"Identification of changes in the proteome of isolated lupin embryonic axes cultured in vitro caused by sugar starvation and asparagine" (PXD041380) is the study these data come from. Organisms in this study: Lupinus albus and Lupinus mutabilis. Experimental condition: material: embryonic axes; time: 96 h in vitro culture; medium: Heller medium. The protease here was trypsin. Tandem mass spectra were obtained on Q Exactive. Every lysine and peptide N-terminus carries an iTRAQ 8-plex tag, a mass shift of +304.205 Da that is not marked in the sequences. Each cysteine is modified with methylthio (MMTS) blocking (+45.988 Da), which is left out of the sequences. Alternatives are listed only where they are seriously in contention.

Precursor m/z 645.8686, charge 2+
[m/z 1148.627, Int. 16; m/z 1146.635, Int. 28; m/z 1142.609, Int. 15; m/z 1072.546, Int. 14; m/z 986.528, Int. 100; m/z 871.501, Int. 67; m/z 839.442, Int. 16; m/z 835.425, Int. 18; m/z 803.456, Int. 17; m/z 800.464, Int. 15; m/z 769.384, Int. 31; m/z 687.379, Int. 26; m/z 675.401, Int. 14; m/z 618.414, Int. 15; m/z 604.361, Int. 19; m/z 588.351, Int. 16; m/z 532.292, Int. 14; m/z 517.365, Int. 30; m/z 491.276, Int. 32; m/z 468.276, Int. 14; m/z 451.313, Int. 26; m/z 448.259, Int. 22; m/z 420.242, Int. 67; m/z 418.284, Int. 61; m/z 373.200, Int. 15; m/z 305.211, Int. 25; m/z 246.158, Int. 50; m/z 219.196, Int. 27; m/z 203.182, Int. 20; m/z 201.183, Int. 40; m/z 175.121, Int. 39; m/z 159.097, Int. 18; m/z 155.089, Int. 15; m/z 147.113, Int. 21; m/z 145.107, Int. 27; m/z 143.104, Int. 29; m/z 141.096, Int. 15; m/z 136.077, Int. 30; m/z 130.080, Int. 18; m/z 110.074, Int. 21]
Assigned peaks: 175.121: y1, 246.158: y2, 687.379: y7, 800.464: y8, 871.501: y9, 420.242: b1, 491.276: b2, 604.361: b3, 675.401: b4, 803.456: b6, 305.211: tag ion
Proposed peptides:
  DAIAAGIEAR	high
Modified residues: only the fixed ones | Molecular formula: C48[13C]7H95N16[15N]O18 | Matched intensity: 34% | Bonds covered: 7 of 9 | Observed mass: 1289.723 Da